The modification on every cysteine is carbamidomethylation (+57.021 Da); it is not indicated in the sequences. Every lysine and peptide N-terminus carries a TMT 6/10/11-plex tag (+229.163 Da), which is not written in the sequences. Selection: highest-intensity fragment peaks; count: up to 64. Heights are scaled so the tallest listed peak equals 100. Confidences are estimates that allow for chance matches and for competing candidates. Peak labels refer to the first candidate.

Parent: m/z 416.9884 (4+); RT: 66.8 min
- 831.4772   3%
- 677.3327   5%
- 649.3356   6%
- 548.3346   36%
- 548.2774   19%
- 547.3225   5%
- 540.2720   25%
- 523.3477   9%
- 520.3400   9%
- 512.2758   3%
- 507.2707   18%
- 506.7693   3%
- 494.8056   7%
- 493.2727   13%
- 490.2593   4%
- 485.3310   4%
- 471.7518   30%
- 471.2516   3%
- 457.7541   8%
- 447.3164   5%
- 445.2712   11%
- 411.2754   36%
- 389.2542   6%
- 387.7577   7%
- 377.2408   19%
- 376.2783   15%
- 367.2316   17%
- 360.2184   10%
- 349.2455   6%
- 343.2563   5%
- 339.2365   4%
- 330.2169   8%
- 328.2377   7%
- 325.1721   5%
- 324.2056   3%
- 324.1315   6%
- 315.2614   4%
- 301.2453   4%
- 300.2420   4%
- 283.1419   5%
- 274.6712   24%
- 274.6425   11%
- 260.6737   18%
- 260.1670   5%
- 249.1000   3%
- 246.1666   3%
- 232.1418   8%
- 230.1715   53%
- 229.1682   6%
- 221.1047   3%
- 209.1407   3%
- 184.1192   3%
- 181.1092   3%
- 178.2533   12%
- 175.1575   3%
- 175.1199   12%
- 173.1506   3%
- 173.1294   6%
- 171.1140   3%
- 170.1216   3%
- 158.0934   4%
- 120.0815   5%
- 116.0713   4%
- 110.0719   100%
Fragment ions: 175.12 y1, 387.76 y4^2, 445.27 y5^2, 494.81 y6^2, 377.24 b1, 540.27 b2, 677.33 b3, 158.09 y1-NH3, 349.25 a1, 512.28 a2, 649.34 a3, 110.07 immonium H, 120.08 immonium F, 230.17 cleaved tag
Match: FM[Dioxidation]HVDELKR
Reliability: highly likely, 90%
Theoretical neutral mass: 1663.9122 Da
Mass error: +7.4 ppm
Cleavages seen: 6 of 8
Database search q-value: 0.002
Protein match: UDP-N-acetylglucosamine 1-carboxyvinyltransferase (murA, B8FZ31)
Protein positions: 331-339
Order not fixed by the main ion series: E6-K8

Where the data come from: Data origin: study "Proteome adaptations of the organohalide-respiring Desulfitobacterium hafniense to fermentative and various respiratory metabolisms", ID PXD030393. The sample derives from Desulfitobacterium hafniense DCB-2. Conditions of this sample: strain: DCB-2; material: cells; extract: OFF-Gel peptide fraction; fraction: 09. Digested with trypsin. Measured on Orbitrap Fusion Lumos (HCD).